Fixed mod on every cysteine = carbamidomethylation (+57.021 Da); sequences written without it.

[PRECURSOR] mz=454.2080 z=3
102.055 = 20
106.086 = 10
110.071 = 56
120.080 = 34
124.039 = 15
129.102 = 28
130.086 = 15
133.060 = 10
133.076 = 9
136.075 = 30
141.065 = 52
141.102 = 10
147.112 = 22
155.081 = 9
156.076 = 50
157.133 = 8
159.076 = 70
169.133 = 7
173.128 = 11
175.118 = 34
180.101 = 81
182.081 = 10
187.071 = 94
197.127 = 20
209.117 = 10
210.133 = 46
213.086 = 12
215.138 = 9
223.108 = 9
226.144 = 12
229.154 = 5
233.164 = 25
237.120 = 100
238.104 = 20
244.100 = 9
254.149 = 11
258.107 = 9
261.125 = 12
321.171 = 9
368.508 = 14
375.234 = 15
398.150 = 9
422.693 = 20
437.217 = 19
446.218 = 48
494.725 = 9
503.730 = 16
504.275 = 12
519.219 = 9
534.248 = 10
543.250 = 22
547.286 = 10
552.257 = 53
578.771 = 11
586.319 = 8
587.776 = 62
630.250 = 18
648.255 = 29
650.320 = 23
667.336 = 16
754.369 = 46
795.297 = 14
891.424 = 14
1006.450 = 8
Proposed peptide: GEAPDHSYESLR (almost certain)
Modifications: none | Calculated monoisotopic mass: 1359.6055 Da | Species: Homo sapiens
Ions assigned: 102.055 is imm(E); 110.071 is imm(H); 136.075 is imm(Y); 159.076 is a2; 175.118 is y1; 187.071 is b2; 213.086 is internal PD; 258.107 is b3; 368.508 is y9+++; 375.234 is y3; 437.217 is y7-H2O++; 446.218 is y7++; 494.725 is y8-H2O++; 503.730 is y8++; 504.275 is y4; 543.250 is y9-H2O++; 552.257 is y9++; 578.771 is y10-H2O++; 587.776 is y10++; 667.336 is y5; 754.369 is y6; 891.424 is y7; 1006.450 is y8

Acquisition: The material is from Homo sapiens. Sample details: extract: multidrug inhibitor bead kinase enrichment; method: 2 m monolithic silica-C18 column, Q Exactive. Acquired with HCD fragmentation.